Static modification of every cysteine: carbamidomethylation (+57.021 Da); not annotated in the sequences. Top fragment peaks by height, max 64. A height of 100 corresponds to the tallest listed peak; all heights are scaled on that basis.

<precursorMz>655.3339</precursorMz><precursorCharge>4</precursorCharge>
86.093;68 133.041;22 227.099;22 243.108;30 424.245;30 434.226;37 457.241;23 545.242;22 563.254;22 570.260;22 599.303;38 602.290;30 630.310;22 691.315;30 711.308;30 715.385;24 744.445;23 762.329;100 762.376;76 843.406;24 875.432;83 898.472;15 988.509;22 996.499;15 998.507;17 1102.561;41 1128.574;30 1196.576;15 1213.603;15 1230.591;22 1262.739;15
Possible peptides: {"LLCSQLQVADFLQNILAQEDTAK": "high"}
Mods: only the fixed ones
Molecular formula: C114H188N30O38S
Monoisotopic mass: 2617.3422 Da
Mass error: -13.6 ppm
Bonds covered: 11 of 22
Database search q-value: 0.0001
Source protein: Outer kinetochore KNL1 complex subunit ZWINT (ZWINT, O95229)
Residues: 52-74
Organism: Homo sapiens
Observed mass: 2617.306 Da
Residues whose order the peaks leave open: C3-Q5, Q7-D10, F11-Q13, D20-K23
Ions assigned:
y4	434.226
y5 +E	563.254
y6 +Q	691.315
y7 +A	762.376
y8 +L	875.432
y9 +I	988.509
y10 +N	1102.561
y21++	1196.576
b5	602.290
b6 +L	715.385
b10	1128.574
y5-H2O	545.242
y11-NH3	1213.603
b9-NH3	996.499
int QN	243.108
L/I immonium	86.093
C(cam) immonium	133.041

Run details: The sample was obtained from Homo sapiens. Experimental condition: strain: 201B7 induced pluripotent stem cell line (passage 32); material: cell lysate tryptic digest. Digestion enzyme: trypsin. The data come from TripleTOF 5600.